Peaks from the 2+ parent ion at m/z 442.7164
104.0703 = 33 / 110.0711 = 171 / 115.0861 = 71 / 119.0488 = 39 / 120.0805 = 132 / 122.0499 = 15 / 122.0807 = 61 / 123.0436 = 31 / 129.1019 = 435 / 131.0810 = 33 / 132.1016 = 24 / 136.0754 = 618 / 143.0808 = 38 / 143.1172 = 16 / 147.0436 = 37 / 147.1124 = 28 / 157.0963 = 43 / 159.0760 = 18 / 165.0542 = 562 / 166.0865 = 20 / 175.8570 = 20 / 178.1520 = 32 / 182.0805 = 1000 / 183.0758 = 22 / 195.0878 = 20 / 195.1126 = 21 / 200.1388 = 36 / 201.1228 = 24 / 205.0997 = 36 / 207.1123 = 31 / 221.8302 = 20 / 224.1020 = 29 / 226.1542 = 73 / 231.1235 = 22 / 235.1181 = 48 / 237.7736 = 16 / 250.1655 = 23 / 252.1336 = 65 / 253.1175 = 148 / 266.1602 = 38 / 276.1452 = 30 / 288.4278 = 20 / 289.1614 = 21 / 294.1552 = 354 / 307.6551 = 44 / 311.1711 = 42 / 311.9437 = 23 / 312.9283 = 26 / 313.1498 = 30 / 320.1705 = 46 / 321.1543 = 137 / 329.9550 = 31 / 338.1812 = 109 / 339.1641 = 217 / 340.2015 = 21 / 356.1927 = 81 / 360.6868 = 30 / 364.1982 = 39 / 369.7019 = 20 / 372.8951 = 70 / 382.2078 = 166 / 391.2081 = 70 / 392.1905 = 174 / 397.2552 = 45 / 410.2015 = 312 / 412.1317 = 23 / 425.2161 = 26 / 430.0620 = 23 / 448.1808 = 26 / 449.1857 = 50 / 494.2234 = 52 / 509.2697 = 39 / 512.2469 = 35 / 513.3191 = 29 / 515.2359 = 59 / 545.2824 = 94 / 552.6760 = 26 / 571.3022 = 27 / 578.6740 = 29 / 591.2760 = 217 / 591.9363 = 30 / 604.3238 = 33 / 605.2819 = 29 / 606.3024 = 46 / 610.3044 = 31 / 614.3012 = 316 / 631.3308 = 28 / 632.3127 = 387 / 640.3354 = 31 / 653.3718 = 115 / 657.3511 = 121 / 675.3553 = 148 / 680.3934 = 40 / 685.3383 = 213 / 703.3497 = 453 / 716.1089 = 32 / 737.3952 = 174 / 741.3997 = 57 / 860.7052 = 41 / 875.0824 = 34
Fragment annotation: imm H 110.07, a2 129.10, internal SA-CO 131.08, imm Y 136.08, b2 157.10, internal SA 159.08, y1 182.08, internal GH 195.09, internal PP 195.11, internal HP 235.12, internal PPG 252.13, y2 253.12, a3 266.16, b3-H2O 276.15, b3 294.16, b7-H2O++ 307.66, internal PGSA 313.15, internal PPGS 339.16, b4 391.21, internal PPGSA 410.20, y5 494.22, b6 545.28, y6 591.28, b7-H2O 614.30, b7 632.31, a8 675.36, b8-H2O 685.34, b8 703.35
Interpretation: VGHPPGSAY, 99%
Modifications: none | Chemical formula: C40H57N11O12 | Cleavages seen: 6 of 8 | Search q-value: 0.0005 | Source protein: Guanine nucleotide exchange protein SMCR8 (SMCR8, Q8TEV9) | Observed mass: 883.418 Da | Residues the ladder does not order: V1-G2, P5-G6

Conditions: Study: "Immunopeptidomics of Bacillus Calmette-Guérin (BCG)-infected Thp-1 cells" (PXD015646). Experimental condition: organism: Homo sapiens infected with Mycobacterium bovis BCG; strain: THP-1; material: macrophage-like cells (PMA-differentiated); treatment: infection with BCG-GFP; extract: HLA class I-bound peptides (W6/32 immunoprecipitation); fraction: pooled odd HPLC fractions. Digestion enzyme: none used. MS instrument: Orbitrap Fusion Lumos.